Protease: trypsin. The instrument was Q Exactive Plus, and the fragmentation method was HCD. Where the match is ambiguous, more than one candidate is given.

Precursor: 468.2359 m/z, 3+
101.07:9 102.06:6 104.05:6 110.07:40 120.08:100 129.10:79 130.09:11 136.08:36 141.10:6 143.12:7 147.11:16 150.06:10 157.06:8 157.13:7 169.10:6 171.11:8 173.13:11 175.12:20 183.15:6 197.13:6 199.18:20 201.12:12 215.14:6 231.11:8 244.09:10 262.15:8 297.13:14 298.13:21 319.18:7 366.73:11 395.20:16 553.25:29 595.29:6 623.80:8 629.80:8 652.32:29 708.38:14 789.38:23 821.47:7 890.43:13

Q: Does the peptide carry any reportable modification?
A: Yes, list carbamidomethylation on the N-terminus and carbamidomethylation on C10.

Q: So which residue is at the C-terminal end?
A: Arginine, i.e. R.

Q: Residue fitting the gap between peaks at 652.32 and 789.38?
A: The gap amounts to 137.06; the matching residue is histidine (H) at residue mass 137.06.

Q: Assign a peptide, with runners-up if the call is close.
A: [Carbamidomethyl]-VGADLTHVFC[Carbamidomethyl]AR
Estimated probability: 85%
Lower-ranked matches: n/a

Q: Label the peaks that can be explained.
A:
110.07,imm. H
120.08,imm. F
129.10,a1
175.12,y1
197.13,int. LT-H2O
215.14,int. LT
244.09,int. GAD
395.20,y6++
553.25,y4
595.29,y10++
623.80,y11++
652.32,y5
789.38,y6
890.43,y7